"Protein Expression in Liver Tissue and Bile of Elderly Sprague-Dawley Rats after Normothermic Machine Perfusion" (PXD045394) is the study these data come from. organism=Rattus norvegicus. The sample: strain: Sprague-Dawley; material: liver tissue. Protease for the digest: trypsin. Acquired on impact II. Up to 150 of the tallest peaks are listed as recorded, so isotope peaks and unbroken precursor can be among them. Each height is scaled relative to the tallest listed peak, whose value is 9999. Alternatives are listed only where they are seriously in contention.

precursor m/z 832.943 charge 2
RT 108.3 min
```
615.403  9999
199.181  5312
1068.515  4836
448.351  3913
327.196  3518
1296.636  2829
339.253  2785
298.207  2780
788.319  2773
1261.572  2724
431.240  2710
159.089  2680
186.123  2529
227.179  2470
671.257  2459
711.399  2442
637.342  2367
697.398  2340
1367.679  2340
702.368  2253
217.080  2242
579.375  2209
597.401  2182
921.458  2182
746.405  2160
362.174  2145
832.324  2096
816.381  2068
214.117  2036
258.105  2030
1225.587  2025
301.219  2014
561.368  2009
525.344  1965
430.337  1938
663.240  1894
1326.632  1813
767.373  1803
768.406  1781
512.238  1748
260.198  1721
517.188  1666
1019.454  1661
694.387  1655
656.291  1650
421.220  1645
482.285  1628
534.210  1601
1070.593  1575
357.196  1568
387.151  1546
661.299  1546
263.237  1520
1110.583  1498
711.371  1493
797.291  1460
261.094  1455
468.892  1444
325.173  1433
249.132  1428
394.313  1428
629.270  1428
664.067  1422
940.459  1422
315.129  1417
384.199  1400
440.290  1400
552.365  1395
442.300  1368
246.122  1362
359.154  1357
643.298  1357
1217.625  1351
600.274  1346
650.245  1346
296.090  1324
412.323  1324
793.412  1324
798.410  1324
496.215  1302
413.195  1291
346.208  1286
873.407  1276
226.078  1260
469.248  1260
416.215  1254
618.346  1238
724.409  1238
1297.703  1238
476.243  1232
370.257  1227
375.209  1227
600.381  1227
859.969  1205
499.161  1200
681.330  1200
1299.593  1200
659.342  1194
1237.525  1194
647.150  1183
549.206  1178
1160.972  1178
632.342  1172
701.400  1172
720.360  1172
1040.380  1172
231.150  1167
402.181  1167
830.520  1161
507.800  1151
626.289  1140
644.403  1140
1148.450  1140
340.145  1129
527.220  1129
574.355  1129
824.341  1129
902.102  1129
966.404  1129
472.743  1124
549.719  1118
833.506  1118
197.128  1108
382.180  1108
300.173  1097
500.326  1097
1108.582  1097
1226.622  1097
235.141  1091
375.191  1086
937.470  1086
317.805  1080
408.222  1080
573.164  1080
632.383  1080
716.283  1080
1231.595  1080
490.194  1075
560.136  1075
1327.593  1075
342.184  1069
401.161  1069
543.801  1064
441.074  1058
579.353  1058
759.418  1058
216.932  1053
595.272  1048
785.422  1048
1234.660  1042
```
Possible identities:
1. LLAAAGVEFEEQFLK [0.50]
Marked peaks: a2 199.181 | b2 227.179 | y2 260.198 | b3 298.207 | b5 440.290 | y6 793.412 | y7 940.459 | y10 1225.587 | y11 1296.636 | y12 1367.679